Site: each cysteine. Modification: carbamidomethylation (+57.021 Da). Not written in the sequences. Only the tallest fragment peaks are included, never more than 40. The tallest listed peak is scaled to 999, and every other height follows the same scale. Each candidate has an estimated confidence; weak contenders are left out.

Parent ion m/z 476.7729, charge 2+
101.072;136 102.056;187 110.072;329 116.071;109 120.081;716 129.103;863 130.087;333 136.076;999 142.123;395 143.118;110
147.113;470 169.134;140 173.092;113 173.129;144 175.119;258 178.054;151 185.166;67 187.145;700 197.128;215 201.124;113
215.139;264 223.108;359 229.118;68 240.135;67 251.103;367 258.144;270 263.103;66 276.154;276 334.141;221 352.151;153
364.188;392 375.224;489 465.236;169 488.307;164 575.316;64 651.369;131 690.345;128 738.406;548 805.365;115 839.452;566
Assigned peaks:
* 102.056 = imm(E)
* 129.103 = y(1)-H2O
* 130.087 = y(1)-NH3
* 136.076 = imm(Y)
* 147.113 = y(1)
* 187.145 = a(2)
* 197.128 = b(2)-H2O
* 201.124 = int(VE-CO)
* 215.139 = b(2)
* 223.108 = int(SY-CO)
* 229.118 = int(VE)
* 251.103 = int(SY)
* 258.144 = y(2)-H2O
* 276.154 = y(2)
* 334.141 = int(TSY-H2O)
* 352.151 = int(TSY)
* 364.188 = int(SYI)
* 375.224 = y(3)
* 465.236 = b(4)
* 488.307 = y(4)
* 651.369 = y(5)
* 738.406 = y(6)
* 839.452 = y(7)
Sequence: ITSYIVEK
Confidence: 99%
Runners-up: none found
Modified residues: none | Elemental formula: C44H73N9O14 | Bonds covered: 7 of 7 | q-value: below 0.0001 | Source protein: Titin (TTN, Q8WZ42) | Position in protein: 22315-22322 | Protein's organism: Homo sapiens | Order taken from the database: none

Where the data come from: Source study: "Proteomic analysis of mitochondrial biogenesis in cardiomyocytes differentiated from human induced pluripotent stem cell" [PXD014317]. The study covers Homo sapiens and Mus musculus. Experimental condition: material: iPSC-derived cardiomyocytes; time: day 39 of differentiation; extract: mitochondria-enriched protein extract. Cleaved with trypsin. Instrument used: Q Exactive.